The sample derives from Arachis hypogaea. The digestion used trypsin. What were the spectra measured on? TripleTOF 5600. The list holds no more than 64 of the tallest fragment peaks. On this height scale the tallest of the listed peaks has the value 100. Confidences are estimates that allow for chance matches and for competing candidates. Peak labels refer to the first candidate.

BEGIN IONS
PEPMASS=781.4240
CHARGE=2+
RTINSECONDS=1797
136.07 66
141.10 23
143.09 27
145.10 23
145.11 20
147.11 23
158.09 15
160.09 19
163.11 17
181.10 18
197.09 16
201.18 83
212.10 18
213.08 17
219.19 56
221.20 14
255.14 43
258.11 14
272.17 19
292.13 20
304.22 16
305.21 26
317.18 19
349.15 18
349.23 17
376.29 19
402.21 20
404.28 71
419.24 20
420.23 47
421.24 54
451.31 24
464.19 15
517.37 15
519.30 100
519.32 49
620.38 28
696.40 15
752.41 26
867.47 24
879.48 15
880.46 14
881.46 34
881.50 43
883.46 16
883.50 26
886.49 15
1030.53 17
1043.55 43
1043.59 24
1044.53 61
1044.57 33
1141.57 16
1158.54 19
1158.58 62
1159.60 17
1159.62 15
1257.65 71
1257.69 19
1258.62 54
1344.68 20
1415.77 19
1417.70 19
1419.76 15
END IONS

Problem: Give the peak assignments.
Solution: {"y3": 419.24, "y6": 752.41, "y7": 880.46, "y8": 1043.55, "y9": 1158.54, "b1": 404.28, "b2": 519.30, "b5": 867.47, "b6": 1030.53, "y2-NH3": 255.14, "y3-NH3": 402.21, "a1": 376.29, "internal YQG": 349.15, "whole tag": 305.21}

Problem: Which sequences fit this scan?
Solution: (+304.21)-VDYQGYIFPR (99%)